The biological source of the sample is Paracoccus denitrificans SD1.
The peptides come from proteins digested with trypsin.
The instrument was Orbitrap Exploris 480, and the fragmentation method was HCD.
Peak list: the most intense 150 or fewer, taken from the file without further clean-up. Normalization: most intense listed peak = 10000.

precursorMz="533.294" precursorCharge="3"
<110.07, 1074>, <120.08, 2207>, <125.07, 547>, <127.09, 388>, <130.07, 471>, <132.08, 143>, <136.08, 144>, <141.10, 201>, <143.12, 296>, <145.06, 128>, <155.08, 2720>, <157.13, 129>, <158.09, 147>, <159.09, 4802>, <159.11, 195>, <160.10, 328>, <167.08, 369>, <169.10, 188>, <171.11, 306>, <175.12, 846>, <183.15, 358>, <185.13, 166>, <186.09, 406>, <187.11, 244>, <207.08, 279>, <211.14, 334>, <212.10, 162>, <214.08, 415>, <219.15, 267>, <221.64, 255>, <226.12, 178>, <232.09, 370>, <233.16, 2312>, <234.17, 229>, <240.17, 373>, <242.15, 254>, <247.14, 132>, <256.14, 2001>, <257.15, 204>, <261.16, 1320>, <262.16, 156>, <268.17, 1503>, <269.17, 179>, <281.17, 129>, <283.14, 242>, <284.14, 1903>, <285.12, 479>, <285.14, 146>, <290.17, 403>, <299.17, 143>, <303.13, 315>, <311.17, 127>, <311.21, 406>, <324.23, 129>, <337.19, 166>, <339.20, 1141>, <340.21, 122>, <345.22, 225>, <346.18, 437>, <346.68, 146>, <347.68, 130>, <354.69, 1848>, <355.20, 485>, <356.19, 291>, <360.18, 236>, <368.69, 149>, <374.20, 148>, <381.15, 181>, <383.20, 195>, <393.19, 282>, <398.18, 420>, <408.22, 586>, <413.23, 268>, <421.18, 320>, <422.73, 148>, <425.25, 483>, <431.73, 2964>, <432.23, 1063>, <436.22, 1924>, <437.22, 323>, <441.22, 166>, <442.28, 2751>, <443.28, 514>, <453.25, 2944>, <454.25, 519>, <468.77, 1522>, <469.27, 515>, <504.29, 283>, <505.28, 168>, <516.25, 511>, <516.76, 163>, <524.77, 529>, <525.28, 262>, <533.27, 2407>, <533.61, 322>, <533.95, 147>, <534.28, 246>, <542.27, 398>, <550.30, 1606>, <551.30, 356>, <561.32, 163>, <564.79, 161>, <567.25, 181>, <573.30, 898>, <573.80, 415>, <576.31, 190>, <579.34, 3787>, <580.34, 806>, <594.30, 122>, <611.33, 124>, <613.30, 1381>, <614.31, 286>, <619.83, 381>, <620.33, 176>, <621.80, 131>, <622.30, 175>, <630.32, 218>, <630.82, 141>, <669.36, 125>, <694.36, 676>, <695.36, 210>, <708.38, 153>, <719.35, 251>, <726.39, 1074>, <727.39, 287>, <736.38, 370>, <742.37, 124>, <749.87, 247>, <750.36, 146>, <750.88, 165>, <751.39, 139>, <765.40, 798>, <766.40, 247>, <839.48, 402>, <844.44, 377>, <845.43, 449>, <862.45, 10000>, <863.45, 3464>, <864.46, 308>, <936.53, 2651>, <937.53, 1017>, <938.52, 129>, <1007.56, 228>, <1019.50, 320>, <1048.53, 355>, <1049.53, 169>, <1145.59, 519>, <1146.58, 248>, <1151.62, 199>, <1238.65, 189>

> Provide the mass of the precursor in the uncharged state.
1596.860 Da, obtained as 3 × (m/z − 1.00728).

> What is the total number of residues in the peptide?
15 residues long.

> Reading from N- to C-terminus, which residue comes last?
Arginine, written R.

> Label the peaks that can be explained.
imm H (110.07); imm F (120.08); y1-NH3 (158.09); y1 (175.12); int SGS-H2O (214.08); int SGS (232.09); a2 (233.16); a2 iso1 (234.17); b2 (261.16); b2 iso1 (262.16); int SGSA (303.13); int PLL (324.23); y6-H2O++ (354.69); y6-H2O++ iso1 (355.20); y3 (413.23); y8++ (468.77); y8++ iso1 (469.27); y4 (542.27); b6-H2O (573.30); y11++ (576.31); y5 (613.30); y5 iso1 (614.31); y12++ (619.83); y12++ iso1 (620.33); y13++ (669.36); y6-H2O (708.38); y6 (726.39); y6 iso1 (727.39); y7 (839.48); y8 (936.53); y8 iso1 (937.53); y9 (1007.56); y11 (1151.62); y12 (1238.65)

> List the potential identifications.
LFVSGSAPLLAETHR, secure

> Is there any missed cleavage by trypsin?
None were missed.

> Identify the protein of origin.
AMP-dependent synthetase and ligase (Pden_1719, A1B2S2), residues 272 to 286.

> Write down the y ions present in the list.
y1, y3, y4, y5, y6, y7, y8, y9, y11, y12 and y13.